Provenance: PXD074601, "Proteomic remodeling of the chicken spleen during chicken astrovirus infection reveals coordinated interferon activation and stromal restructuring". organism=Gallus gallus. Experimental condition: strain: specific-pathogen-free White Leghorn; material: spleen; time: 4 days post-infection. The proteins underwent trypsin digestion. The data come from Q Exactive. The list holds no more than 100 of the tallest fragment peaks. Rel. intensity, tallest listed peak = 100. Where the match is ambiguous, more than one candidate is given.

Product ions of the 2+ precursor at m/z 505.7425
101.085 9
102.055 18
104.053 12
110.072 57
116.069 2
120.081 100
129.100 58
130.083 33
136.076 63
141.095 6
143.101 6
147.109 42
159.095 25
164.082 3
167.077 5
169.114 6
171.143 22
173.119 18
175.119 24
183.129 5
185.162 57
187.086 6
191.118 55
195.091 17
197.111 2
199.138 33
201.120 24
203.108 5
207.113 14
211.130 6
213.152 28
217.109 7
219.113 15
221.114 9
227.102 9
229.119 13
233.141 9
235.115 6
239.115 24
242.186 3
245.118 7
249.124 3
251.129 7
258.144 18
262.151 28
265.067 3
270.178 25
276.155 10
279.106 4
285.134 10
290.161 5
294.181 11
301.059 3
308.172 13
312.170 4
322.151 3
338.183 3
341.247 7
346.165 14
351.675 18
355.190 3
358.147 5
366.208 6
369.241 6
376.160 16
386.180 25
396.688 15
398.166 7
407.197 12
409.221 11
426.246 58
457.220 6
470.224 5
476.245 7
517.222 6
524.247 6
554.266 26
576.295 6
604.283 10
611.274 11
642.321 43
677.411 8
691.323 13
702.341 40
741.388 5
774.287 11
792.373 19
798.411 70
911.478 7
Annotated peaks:
120.081	imm(F)
110.072	imm(H)
191.118	a2
554.266	y4
386.180	int(FTH)
792.373	y6
258.144	y2-18
102.055	imm(E)
219.113	b2
396.688	y6^2
346.165	y5^2
691.323	y5
104.053	imm(M)
407.197	y3
604.283	b5
276.155	y2
576.295	a5
517.222	int(THFM)
457.220	b4
470.224	y7^2
Proposed peptides: {"AFTHFMEK": "90%"}
PTMs: none | Formula: C47H67N11O12S | Calculated mass: 1009.4691 Da | Mass error: +1.3 ppm | Matched intensity: 29% | Backbone bonds with an ion: 6 of 7 | Source protein: ADP dependent glucokinase (ADPGK, A0A8V0ZRD0) | Position in protein: 112-119 | Measured neutral mass: 1009.470 Da